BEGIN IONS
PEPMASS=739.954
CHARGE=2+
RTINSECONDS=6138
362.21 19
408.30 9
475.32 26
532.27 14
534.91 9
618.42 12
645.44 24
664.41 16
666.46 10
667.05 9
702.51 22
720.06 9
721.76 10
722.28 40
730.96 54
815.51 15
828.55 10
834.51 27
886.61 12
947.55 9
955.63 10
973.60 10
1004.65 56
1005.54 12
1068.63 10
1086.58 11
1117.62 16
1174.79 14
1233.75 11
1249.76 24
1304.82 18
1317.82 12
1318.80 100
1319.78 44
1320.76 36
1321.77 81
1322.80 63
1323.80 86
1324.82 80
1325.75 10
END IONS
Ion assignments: 362.21 (b1); 475.32 (b2); 532.27 (b3); 645.44 (b4); 664.41 (y6); 702.51 (b5); 730.96 (precursor-18^2); 815.51 (b6); 834.51 (y8); 886.61 (b7); 947.55 (y9); 955.63 (b8-18); 973.60 (b8); 1004.65 (y10); 1005.54 (y10 13C); 1068.63 (b9-18); 1086.58 (b9); 1117.62 (y11); 1233.75 (b10); 1304.82 (b11)
Possible sequences:
* (+304.21)-GIGLGIASLFAR | confident
Elemental formula: C62[13C]7H116N16[15N]2O17; Share of listed intensity explained: 37%; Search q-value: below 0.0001; Protein match: 3-oxoacyl-[acyl-carrier protein] reductase (KY5_7689, A0A291QMF9); Residues: 19-30; Taxon: Streptomyces formicae; Precursor neutral mass: 1477.893 Da; Residues whose order the peaks leave open: none

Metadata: The sample was obtained from Streptomyces formicae. Sample details: material: whole-cell biomass; medium: SFM agar; time: 5 days growth. Protease for the digest: trypsin. Instrument = Orbitrap Eclipse; fragmentation = CID. Low-resolution MS/MS; allow 0.5 m/z on fragment masses.